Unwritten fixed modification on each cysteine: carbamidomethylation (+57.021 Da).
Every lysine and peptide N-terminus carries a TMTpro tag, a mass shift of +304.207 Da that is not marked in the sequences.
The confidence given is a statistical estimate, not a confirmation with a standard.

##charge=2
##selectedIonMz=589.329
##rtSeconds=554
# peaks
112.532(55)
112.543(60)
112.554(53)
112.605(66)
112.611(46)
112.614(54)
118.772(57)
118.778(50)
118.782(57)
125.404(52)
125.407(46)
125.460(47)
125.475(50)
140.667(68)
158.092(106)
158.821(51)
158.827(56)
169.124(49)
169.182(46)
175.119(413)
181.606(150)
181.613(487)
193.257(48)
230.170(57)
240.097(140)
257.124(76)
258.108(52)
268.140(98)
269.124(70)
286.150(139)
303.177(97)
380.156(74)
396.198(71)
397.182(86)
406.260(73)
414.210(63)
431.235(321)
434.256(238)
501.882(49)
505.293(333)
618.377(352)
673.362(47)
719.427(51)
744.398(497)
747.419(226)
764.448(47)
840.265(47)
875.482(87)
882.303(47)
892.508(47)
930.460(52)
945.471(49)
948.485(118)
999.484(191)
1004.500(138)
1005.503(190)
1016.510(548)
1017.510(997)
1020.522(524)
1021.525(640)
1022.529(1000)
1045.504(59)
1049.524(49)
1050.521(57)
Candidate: EALEQQR, firm, 99%
Molecular formula: C43[13C]7H85N13[15N]2O17
Calculated mass: 1176.6423 Da
Intensity explained: 30%
Cleavages seen: 6 of 6
Measured neutral mass: 1176.643 Da
Stretches of unproven order: none
Peaks accounted for:
- y1-NH3+, 158.092
- y1+, 175.119
- y2-NH3+, 286.150
- y2+, 303.177
- a1+, 406.260
- y3-NH3+, 414.210
- y3+, 431.235
- b1+, 434.256
- b2+, 505.293
- b3+, 618.377
- y5+, 673.362
- a4+, 719.427
- y6+, 744.398
- b4+, 747.419
- b5+, 875.482

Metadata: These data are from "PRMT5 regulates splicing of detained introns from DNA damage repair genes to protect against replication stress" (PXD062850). The biological material was derived from Homo sapiens. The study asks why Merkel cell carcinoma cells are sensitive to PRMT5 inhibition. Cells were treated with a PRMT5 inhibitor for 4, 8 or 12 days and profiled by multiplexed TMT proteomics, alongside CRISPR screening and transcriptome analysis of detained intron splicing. Sample conditions: material: Merkel cell carcinoma cells. Digested with trypsin. Which instrument and fragmentation? Orbitrap Eclipse and HCD.